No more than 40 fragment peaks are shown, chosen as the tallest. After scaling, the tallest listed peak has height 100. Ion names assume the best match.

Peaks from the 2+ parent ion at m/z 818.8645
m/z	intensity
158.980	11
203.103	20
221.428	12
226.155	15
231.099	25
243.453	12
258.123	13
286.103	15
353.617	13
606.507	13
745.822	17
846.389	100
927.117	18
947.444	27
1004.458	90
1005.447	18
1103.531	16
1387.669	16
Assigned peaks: y8 (846.389), y9 +T (947.444), y10 +G (1004.458), y11 +V (1103.531), b2 +TE (231.099), a2 (203.103)
Hits: {"TETDSVGTPQSNGGMR": 0.90}
Modified residues: none
Elemental formula: C63H105N21O28S
Calculated mass: 1635.7159 Da
Precursor mass error: -0.9 ppm
Matched intensity: 62%
Backbone bonds with an ion: 5 of 15
Protein: Rac GTPase-activating protein 1 (RACGAP1, Q9H0H5)
Protein's organism: Homo sapiens

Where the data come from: organism=Homo sapiens. Digestion enzyme: trypsin. The peptide ions were fragmented by HCD; the mass spectrometer was Orbitrap Fusion.